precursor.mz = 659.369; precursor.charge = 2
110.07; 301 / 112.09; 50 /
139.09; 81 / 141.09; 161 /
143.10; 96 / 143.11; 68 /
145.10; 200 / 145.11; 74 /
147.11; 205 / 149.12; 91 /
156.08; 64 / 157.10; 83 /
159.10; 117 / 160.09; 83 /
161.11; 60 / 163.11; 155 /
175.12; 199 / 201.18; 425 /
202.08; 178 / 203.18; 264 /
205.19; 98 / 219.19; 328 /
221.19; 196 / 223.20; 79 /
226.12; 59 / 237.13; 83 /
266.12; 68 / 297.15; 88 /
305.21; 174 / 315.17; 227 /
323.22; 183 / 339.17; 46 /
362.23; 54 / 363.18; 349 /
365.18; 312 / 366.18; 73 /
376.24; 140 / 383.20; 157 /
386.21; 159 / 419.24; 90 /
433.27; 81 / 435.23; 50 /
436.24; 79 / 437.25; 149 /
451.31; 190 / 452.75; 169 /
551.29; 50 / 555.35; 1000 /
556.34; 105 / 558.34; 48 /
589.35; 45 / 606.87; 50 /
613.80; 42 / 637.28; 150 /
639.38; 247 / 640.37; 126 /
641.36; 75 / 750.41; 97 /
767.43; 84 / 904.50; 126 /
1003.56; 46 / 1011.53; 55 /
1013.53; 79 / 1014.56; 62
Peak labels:
y1 +K(+304.21): 451.31
y3 +GM: 639.38
y4 +Q: 767.43
y5 +H: 904.50
y5++: 452.75
y6 +V: 1003.56
b2 +NS: 202.08
b3 +I: 315.17
b5 +VH: 551.29
y4-NH3: 750.41
b3-H2O: 297.15
immonium H: 110.07
Proposed sequence: NSIVHQGMK(+304.21) - 99%
PTMs: an iTRAQ 8-plex tag on K9
Elemental formula: C49[13C]7H96N17[15N]O16S
Calculated monoisotopic mass: 1316.7178 Da
Share of listed intensity explained: 20%
Bond coverage: 6 of 8
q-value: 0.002
Neutral mass: 1316.723 Da
Stretches of unproven order: N1-S2, G7-M8

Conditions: The sample was prepared from Penaeus vannamei. The sample: material: hepatopancreas; treatment: white spot syndrome virus infection; time: 12 h post infection. Proteolysis was carried out with trypsin. The measurements were made on Q Exactive HF.